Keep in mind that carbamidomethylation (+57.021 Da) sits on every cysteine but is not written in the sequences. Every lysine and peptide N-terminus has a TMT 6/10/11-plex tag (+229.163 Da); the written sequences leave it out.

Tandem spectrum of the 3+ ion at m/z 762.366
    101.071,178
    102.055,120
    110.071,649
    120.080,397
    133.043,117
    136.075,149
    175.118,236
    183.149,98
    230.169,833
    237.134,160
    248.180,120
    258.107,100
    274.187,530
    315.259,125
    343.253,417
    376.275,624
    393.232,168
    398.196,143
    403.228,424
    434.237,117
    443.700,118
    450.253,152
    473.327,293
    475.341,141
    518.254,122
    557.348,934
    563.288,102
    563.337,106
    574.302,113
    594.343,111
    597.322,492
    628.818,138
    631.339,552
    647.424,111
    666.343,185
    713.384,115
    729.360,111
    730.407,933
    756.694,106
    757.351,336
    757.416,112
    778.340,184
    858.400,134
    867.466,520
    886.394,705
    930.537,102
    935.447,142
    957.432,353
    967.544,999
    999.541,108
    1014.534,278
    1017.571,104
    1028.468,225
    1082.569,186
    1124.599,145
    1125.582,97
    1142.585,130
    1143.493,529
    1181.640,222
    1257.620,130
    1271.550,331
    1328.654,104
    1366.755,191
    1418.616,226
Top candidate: YGFCEAADQFHVLDEVR
ID confidence: 99%
Also possible: none close
Mods: only the fixed ones; Elemental formula: C99[13C]4H150N25[15N]O31S; Theoretical neutral mass: 2284.0786 Da; Bonds covered: 16 of 16; Species: Felis catus; Observed mass: 2284.076 Da; Order not shown by the fragments: none
Annotation:
y1: 175.12
y2: 274.19
y3: 403.23
y4: 518.25
y5: 631.34
y6: 730.41
y7: 867.47
y7(2+): 434.24
y8: 1014.53
y9: 1142.59
y10: 1257.62
y11: 1328.65
b1: 393.23
b2: 450.25
b3: 597.32
b4: 757.35
b5: 886.39
b6: 957.43
b7: 1028.47
b8: 1143.49
b9: 1271.55
b10: 1418.62
b11(2+): 778.34
y6-NH3: 713.38
y9-NH3(2+): 563.29
a4: 729.36
a5: 858.40
prec-NH3(3+): 756.69
int. HV: 237.13
int. AAD: 258.11
immonium Q: 101.07
immonium E: 102.06
immonium H: 110.07
immonium F: 120.08
immonium C(cam): 133.04
immonium Y: 136.08
cleaved tag: 230.17

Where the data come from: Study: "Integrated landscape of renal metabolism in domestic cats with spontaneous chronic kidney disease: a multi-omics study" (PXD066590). Sample origin: Felis catus. The peptides come from proteins digested with trypsin. Instrument used: Orbitrap Fusion Lumos.